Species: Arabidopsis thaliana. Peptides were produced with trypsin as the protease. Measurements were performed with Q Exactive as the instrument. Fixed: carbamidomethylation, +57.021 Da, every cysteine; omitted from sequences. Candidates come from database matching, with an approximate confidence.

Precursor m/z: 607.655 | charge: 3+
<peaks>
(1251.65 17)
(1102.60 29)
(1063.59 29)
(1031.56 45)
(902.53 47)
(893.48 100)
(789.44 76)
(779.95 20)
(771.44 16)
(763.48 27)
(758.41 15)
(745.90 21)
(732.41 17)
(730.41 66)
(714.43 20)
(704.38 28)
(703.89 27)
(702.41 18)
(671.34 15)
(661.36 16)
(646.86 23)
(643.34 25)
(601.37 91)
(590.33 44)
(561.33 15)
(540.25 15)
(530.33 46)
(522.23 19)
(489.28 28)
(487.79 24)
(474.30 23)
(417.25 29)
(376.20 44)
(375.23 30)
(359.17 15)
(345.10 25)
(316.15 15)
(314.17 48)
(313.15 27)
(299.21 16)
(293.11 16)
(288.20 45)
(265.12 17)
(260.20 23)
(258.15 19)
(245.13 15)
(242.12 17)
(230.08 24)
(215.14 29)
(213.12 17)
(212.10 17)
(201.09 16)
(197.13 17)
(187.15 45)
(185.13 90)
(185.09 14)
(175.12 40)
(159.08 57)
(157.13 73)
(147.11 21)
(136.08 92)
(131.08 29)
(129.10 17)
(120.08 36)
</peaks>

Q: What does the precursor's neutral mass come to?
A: Neutral mass: 1819.943 Da; formula: (m/z − 1.00728) × 3.

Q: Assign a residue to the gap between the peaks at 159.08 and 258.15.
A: The separation is 99.07, consistent with valine (V) at residue mass 99.07.

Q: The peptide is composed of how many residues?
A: The peptide has 18 residues.

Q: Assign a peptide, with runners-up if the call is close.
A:
#1 SAVPSGASTGIYEALELR (high)

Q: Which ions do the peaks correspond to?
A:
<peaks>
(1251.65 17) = ?
(1102.60 29) = ?
(1063.59 29) = ?
(1031.56 45) = ?
(902.53 47) = ?
(893.48 100) = y7+
(789.44 76) = ?
(779.95 20) = ?
(771.44 16) = ?
(763.48 27) = ?
(758.41 15) = ?
(745.90 21) = ?
(732.41 17) = ?
(730.41 66) = y6+
(714.43 20) = ?
(704.38 28) = ?
(703.89 27) = ?
(702.41 18) = ?
(671.34 15) = ?
(661.36 16) = ?
(646.86 23) = ?
(643.34 25) = ?
(601.37 91) = y5+
(590.33 44) = ?
(561.33 15) = ?
(540.25 15) = ?
(530.33 46) = y4+
(522.23 19) = ?
(489.28 28) = ?
(487.79 24) = ?
(474.30 23) = ?
(417.25 29) = y3+
(376.20 44) = ?
(375.23 30) = ?
(359.17 15) = ?
(345.10 25) = ?
(316.15 15) = ?
(314.17 48) = int EAL
(313.15 27) = int PSGA
(299.21 16) = ?
(293.11 16) = ?
(288.20 45) = y2+
(265.12 17) = ?
(260.20 23) = ?
(258.15 19) = b3+
(245.13 15) = ?
(242.12 17) = int PSG
(230.08 24) = ?
(215.14 29) = ?
(213.12 17) = ?
(212.10 17) = ?
(201.09 16) = ?
(197.13 17) = ?
(187.15 45) = ?
(185.13 90) = ?
(185.09 14) = ?
(175.12 40) = y1+
(159.08 57) = b2+
(157.13 73) = ?
(147.11 21) = ?
(136.08 92) = immonium Y
(131.08 29) = a2+
(129.10 17) = ?
(120.08 36) = ?
</peaks>